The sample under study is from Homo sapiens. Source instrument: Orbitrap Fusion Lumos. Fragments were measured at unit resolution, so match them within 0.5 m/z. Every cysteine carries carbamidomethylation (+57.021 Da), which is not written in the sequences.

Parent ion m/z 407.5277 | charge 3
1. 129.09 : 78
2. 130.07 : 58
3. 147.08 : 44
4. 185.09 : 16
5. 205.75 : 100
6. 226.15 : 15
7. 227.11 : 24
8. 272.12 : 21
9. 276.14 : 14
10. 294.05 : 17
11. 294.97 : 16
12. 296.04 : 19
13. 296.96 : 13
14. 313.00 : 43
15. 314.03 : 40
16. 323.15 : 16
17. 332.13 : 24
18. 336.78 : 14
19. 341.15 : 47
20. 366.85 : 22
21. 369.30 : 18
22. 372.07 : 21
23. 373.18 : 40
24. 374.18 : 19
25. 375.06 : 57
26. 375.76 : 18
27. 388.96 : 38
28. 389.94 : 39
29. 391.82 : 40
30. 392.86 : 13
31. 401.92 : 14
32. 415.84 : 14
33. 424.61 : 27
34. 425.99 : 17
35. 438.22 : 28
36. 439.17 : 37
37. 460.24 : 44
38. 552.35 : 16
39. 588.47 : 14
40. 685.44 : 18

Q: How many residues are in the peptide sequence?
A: The peptide has 10 residues.

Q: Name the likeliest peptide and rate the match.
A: DRS(+79.97)PPKSPEK (firm, 99%)

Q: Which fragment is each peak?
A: 147.08 = y1, 276.14 = y2, 373.18 = y3, 460.24 = y4, 588.47 = y5, 685.44 = y6, 391.82 = y7^2, 272.12 = b2, 439.17 = b3, 129.09 = y1-H2O, 341.15 = b3-H3PO4, 438.22 = b4-H3PO4, 332.13 = b6-H3PO4^2, 375.76 = b7-H3PO4^2, 415.84 = b7-H2O^2, 424.61 = b7^2 or b8-H3PO4^2, 375.06 = p-H3PO4^3

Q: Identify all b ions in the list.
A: b2 and b3.

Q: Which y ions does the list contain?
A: y1, y2, y3, y4, y5, y6 and y7.

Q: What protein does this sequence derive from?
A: Serine/arginine repetitive matrix protein 2 (SRRM2, Q9UQ35), residues 402 to 411.

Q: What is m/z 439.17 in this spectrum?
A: m/z 439.17 corresponds to b3, i.e. the first 3 residues (DRS), charge 1+.